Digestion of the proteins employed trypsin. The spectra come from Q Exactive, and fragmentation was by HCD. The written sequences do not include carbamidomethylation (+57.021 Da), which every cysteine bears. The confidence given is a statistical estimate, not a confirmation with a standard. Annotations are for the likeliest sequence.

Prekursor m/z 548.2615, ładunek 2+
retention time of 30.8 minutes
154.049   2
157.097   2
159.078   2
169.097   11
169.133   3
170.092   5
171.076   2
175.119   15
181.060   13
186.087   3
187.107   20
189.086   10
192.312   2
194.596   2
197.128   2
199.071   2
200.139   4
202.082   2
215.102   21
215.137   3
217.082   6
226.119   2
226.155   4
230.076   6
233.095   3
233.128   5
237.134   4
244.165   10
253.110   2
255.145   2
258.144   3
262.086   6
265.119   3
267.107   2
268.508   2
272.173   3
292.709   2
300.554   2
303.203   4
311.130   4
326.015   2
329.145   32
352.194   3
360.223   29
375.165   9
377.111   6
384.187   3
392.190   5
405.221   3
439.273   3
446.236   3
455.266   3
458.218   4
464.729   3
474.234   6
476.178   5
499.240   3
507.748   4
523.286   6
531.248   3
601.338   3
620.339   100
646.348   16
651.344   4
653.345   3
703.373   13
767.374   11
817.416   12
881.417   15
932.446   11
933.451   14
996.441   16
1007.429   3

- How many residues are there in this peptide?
  10 residues long.

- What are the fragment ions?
  303.203 y3+; 360.223 y4+; 523.286 y5+; 620.339 y6+; 767.374 y7+; 384.187 y7++; 881.417 y8+; 996.441 y9+; 215.102 b2+; 329.145 b3+; 476.178 b4+; 703.373 y7-CH4SO+; 352.194 y7-CH4SO++; 817.416 y8-CH4SO+; 932.446 y9-CH4SO+; 311.130 b3-H2O+; 187.107 a2+; 157.097 internal-GV; 202.082 internal-DN-CO; 230.076 internal-DN; 262.086 internal-NM(ox); 375.165 internal-PYGG; 377.111 internal-DNM(ox); 474.234 internal-PYGGV

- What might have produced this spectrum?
  - VDNM(ox)PYGGVK, probability 99%

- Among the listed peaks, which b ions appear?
  b2, b3 and b4.

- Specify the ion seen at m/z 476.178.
  Ion: b4+. m/z: 476.178. Corresponds to the first 4 residues (VDNM), charge 1+.

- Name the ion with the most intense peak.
  The ion at m/z 620.339 is y6+, corresponding to the last 6 residues (PYGGVK), charge 1+.

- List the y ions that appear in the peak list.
  y3, y4, y5, y6, y7, y8 and y9.